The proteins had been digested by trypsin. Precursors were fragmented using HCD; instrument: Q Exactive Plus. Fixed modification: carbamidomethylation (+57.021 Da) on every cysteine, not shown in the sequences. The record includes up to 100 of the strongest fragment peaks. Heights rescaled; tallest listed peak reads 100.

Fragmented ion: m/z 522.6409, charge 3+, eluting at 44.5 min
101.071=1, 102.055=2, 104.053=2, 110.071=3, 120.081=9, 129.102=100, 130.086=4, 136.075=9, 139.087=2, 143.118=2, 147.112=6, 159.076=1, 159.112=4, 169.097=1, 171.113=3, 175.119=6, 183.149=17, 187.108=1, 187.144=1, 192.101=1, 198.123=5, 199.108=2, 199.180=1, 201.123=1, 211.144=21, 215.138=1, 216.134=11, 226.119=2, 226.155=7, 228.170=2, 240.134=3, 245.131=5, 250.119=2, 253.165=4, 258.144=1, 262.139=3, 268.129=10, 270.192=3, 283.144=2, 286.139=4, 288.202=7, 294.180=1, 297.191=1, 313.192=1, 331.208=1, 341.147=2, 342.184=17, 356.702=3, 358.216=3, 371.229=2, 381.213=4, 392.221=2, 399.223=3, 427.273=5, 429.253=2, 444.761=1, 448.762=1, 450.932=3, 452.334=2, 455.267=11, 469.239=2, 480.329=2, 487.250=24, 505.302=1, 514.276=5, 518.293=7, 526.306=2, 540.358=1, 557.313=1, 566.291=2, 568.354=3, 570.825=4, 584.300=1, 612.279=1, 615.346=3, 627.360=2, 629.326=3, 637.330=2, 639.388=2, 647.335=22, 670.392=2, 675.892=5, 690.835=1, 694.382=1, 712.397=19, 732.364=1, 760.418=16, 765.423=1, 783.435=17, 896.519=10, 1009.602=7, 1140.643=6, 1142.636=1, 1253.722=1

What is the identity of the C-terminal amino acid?
Lysine [K].

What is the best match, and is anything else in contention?
#1 SKPLMLIAPKPQDK - 0.99

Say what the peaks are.
- 129.10: y1-H2O
- 487.25: y4
- 712.40: y6
- 342.18: int. PLM
- 783.44: y7
- 455.27: int. PLML
- 216.13: b2
- 896.52: y8
- 1009.60: y9
- 1140.64: y10
- 147.11: y1
- 675.89: y12²⁺
- 198.12: b2-H2O
- 130.09: y1-NH3
- 570.83: y10²⁺
- 568.35: int. PLMLI
- 358.22: int. LML
- 450.93: y12³⁺
- 356.70: y6²⁺
- 615.35: y5
- 262.14: y2
- 670.39: b6
- 469.24: y4-H2O
- 566.29: int. PKPQD
- 639.39: int. PLMLIA
- 199.11: b2-NH3
- 341.15: int. PQD
- 104.05: imm M
- 627.36: y11²⁺
- 392.22: y7²⁺
- 429.25: int. MLIA
- 694.38: y6-H2O
- 297.19: int. APK
- 101.07: imm Q
- 505.30: y9²⁺
- 1253.72: y11
- 765.42: y7-H2O
- 448.76: y8²⁺
- 557.31: b5